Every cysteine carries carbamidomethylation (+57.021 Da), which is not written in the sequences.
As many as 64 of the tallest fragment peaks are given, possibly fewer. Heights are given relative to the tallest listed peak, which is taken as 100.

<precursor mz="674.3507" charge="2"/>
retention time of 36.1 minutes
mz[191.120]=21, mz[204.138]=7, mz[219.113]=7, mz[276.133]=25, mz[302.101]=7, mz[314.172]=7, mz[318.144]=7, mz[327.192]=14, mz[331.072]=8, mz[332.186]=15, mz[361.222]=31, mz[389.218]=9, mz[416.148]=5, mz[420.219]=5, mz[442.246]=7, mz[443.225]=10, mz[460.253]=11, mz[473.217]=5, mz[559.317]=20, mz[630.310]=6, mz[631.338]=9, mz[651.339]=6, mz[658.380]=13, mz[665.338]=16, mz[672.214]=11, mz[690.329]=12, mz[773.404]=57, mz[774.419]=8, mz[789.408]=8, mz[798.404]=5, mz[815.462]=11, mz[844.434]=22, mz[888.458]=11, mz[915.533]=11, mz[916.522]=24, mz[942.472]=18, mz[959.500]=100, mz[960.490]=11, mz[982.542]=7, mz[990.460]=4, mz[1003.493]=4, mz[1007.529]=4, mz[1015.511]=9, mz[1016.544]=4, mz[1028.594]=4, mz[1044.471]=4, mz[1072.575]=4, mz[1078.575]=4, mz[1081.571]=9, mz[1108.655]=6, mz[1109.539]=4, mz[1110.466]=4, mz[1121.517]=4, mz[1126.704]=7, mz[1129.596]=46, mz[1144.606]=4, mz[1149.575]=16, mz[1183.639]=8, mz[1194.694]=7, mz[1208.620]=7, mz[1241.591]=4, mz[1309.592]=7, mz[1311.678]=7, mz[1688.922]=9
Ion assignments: y2 (204.138); y3 (332.186); y4 (460.253); y5 (559.317); y6 (658.380); y7 (773.404); y8 (959.500); y9 (1072.575); y10 (1129.596); b2 (219.113); b3 (276.133); b4 (389.218); b6 (690.329); b7 (789.408); b8 (888.458); b9 (1016.544); b10 (1144.606); y4-H2O (442.246); y4-NH3 (443.225); y8-NH3 (942.472); y11-NH3++ (630.310); a2 (191.120); a4 (361.222); p-H2O++ (665.338); int(DVV) (314.172); y7 M+1 (774.419); y8 M+1 (960.490)
Top hit: AFGLWDVVQQGK (99%)
PTMs: none
Chemical formula: C63H94N16O17
Explained intensity: 63%
Precursor neutral mass: 1346.687 Da
Order taken from the database: A1-F2, G11-K12

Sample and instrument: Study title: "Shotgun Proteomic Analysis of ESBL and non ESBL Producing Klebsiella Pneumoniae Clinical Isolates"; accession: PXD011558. Organism(s): Klebsiella pneumoniae subsp. pneumoniae KP5-1. Shotgun proteomics of clinical Klebsiella pneumoniae isolates, comparing isolates that produce extended-spectrum beta-lactamase (ESBL) with non-producers. The digesting enzyme was trypsin. Mass spectrometer: TripleTOF 5600.